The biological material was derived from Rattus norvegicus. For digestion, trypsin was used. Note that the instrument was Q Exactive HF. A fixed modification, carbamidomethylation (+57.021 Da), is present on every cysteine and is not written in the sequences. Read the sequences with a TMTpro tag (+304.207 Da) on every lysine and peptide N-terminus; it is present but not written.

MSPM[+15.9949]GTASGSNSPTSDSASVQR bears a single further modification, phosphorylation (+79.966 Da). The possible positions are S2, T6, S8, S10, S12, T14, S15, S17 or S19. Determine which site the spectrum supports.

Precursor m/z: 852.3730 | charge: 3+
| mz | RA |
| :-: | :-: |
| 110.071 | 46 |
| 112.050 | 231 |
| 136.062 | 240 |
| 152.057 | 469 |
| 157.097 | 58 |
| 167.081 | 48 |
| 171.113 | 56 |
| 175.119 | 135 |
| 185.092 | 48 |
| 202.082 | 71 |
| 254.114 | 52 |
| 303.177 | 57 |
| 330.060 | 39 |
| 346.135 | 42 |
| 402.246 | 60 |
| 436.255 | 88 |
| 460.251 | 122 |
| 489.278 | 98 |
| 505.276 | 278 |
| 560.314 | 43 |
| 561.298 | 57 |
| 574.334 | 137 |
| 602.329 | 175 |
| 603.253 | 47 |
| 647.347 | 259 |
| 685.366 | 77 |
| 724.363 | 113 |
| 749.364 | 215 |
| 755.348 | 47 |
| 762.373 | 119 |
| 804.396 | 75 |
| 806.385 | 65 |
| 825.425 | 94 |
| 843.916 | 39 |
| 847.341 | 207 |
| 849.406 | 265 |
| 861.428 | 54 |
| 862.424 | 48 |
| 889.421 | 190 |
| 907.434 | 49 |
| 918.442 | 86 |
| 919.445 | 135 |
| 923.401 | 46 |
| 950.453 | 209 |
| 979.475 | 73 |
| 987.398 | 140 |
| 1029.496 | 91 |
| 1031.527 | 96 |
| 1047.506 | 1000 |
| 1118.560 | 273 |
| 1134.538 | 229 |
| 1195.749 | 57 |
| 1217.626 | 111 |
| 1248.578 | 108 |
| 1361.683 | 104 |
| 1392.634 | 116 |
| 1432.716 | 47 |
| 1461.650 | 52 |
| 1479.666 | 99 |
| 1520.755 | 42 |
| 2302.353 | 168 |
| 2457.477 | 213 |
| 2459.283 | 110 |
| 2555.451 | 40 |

The modification is on S2: MS[+79.9663]PM[+15.9949]GTASGSNSPTSDSASVQR. The modification must be on S2, not on T6, to fit b2 at 603.253 and b4 at 847.341. Putting the modification on S2 matches b2 at 603.253, b4 at 847.341 and y15 at 1479.666; putting it on S8 does not. The ions b4 at 847.341, y14 at 1392.634 and y15 at 1479.666 fit S2 and not S10.

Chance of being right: 0.99
Assignments:
- internal SP-CO, 157.10
- internal SP-H2O, 167.08
- y1, 175.12
- internal SP, 185.09
- internal SN, 202.08
- y2, 303.18
- internal SGSN, 346.14
- y3, 402.25
- b1, 436.26
- y4, 489.28
- b2-H3PO4, 505.28
- y5, 560.31
- b3-H3PO4, 602.33
- b2, 603.25
- y6, 647.35
- b4-H3PO4, 749.36
- y7, 762.37
- b5-H3PO4, 806.39
- b4, 847.34
- y8, 849.41
- b6-H3PO4, 907.43
- y9, 950.45
- b6-H2O, 987.40
- y10-H2O, 1029.50
- y10, 1047.51
- y11, 1134.54
- y12, 1248.58
- y14, 1392.63
- y15-H2O, 1461.65
- y15, 1479.67